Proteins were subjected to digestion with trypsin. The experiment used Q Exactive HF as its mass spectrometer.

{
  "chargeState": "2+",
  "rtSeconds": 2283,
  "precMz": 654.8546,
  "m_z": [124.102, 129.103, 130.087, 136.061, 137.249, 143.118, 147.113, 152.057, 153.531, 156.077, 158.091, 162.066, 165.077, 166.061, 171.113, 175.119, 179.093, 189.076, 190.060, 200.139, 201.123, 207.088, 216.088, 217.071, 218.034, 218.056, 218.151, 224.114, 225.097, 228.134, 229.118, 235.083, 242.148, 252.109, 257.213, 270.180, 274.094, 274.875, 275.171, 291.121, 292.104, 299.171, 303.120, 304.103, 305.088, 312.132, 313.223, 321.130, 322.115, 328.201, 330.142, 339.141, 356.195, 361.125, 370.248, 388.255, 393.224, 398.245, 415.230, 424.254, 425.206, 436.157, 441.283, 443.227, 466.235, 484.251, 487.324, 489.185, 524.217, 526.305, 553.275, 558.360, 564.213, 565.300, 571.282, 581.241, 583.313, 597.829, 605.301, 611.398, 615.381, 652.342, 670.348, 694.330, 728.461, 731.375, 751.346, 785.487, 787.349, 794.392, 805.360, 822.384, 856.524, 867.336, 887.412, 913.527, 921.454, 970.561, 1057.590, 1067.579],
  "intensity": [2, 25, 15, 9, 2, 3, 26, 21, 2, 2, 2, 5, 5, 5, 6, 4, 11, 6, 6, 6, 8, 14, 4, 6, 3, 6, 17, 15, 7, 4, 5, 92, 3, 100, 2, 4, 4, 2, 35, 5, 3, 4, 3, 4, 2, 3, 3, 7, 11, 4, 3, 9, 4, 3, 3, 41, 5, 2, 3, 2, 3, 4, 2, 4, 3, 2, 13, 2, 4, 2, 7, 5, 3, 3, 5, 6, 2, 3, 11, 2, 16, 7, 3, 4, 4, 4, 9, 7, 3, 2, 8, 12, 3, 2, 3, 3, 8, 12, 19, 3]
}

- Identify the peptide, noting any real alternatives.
    NHSGGAGIGAVLGAK | 0.99

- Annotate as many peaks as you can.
  129.103 y1-H2O; 130.087 y1-NH3; 143.118 internal GI-CO; 147.113 y1; 171.113 internal GI; 200.139 y2-H2O; 201.123 y2-NH3; 207.088 internal HS-H2O; 218.151 y2; 224.114 a2; 225.097 internal HS; 228.134 internal GIG; 235.083 b2-NH3; 242.148 internal AGI; 252.109 b2; 270.180 internal VLG; 275.171 y3; 291.121 b7^2; 299.171 internal GAGI; 321.130 b3-H2O; 322.115 b3-NH3; 339.141 b3; 388.255 y4; 436.157 b5-NH3; 487.324 y5; 524.217 b6; 558.360 y6; 564.213 b7-NH3; 581.241 b7; 597.829 y14^2; 615.381 y7; 694.330 b8; 728.461 y8; 751.346 b9; 785.487 y9; 794.392 a10; 805.360 b10-NH3; 822.384 b10; 856.524 y10; 921.454 b11; 970.561 y12; 1057.590 y13

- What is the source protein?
  Aldehyde ferredoxin oxidoreductase (PMI0069, B4EU06, Proteus mirabilis), residues 181 to 195.

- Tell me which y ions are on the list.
  y1, y2, y3, y4, y5, y6, y7, y8, y9, y10, y12, y13 and y14.